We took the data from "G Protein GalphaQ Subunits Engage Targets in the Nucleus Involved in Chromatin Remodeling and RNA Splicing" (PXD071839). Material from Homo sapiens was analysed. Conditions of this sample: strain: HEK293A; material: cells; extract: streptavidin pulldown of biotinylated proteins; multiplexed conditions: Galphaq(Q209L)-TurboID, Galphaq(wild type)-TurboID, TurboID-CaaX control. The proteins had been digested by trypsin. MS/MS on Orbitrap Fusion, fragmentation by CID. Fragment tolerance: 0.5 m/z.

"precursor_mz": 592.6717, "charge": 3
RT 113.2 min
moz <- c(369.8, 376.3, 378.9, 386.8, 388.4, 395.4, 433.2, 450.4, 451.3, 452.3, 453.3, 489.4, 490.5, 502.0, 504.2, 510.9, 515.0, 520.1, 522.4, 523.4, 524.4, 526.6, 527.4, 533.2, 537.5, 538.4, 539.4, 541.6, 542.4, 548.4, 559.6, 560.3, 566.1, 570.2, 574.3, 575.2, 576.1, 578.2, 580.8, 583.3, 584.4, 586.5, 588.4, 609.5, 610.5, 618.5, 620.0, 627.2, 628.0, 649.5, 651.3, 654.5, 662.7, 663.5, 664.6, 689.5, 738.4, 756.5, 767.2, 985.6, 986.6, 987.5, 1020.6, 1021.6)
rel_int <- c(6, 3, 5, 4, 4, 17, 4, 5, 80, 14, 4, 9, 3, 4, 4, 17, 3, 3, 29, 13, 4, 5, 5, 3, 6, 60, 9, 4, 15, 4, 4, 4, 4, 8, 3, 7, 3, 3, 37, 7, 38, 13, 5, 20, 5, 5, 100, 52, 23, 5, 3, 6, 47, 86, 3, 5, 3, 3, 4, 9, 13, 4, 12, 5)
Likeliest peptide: (tmtpro)-AIVTTDDFASK(tmtpro) (prob. 99%)
Modifications: a TMTpro tag on the N-terminus and a TMTpro tag on K11 | Elemental formula: C67[13C]14H132N14[15N]4O25 | Theoretical neutral mass: 1774.9962 Da | Share of listed intensity explained: 55% | Backbone bonds with an ion: 9 of 10 | Protein match: G patch domain-containing protein 1 (GPATCH1, Q9BRR8) | Protein positions: 109-119
What each peak is: {"451.3": "y1", "538.4": "y2", "609.5": "y3", "756.5": "y4", "986.6": "y6", "376.3": "b1", "489.4": "b2", "588.4": "b3", "689.5": "b4", "1020.6": "b7", "510.9": "b7^2", "584.4": "b8^2", "620.0": "b9^2", "663.5": "b10^2", "452.3": "y1 13C", "490.5": "b2 13C", "539.4": "y2 13C", "610.5": "y3 13C", "987.5": "y6 13C", "1021.6": "b7 13C"}